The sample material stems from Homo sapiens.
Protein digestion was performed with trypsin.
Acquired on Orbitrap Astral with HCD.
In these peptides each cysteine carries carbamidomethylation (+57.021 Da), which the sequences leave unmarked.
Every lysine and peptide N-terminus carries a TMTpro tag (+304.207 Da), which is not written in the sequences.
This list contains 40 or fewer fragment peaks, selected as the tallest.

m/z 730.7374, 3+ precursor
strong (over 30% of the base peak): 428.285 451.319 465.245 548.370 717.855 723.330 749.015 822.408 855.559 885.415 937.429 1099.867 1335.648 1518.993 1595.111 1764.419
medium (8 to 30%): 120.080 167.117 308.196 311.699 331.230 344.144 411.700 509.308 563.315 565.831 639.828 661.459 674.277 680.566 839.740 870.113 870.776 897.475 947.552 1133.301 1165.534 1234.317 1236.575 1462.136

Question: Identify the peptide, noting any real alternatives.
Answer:
  CEEVDIDAVPPLPK [0.99]

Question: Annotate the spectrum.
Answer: int. PPL = 308.196; y3++ = 331.230; int. EVD = 344.144; y5++ = 428.285; y1 = 451.319; b1 = 465.245; y2 = 548.370; y3 = 661.459; b3 = 723.330; b4 = 822.408; y5 = 855.559; b5 = 937.429; b7 = 1165.534; b8 = 1236.575; b9 = 1335.648